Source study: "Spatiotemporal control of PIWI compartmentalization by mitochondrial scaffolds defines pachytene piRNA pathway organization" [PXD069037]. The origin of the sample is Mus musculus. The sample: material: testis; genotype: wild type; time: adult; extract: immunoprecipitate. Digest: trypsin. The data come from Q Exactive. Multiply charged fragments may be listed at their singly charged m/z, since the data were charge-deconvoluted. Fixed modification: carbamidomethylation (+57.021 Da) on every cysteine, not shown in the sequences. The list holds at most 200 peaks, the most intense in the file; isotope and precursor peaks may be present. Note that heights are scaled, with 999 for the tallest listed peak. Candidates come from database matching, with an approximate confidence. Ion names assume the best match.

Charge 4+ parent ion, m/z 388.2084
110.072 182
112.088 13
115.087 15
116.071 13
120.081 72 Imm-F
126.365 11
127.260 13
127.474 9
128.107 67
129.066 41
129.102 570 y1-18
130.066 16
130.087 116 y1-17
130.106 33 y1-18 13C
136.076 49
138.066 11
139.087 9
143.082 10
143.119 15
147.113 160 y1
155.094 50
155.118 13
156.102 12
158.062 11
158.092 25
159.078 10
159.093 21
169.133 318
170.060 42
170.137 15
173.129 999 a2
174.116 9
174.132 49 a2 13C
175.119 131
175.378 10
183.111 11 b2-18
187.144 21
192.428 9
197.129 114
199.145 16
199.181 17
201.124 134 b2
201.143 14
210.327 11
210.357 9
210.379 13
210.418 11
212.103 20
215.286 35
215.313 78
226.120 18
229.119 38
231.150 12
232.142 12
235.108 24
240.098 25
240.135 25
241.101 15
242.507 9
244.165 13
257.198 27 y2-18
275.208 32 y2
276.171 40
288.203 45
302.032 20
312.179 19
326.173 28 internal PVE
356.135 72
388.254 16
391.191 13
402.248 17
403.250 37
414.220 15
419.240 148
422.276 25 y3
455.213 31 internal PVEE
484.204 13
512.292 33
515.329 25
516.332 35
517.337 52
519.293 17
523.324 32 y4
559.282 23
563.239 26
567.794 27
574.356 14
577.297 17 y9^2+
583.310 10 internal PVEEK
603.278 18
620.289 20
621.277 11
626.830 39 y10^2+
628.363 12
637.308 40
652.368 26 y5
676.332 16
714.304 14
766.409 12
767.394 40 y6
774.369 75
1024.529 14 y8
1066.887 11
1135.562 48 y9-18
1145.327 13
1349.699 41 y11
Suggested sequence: SLPVEEKN[+0.9840]ETFKK (almost certain)
Molecular formula: C69H112N16O24 | Intensity explained: 49% | Bonds covered: 10 of 12 | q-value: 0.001 | Observed mass: 1548.804 Da | Stretches of unproven order: S1-L2, E6-K7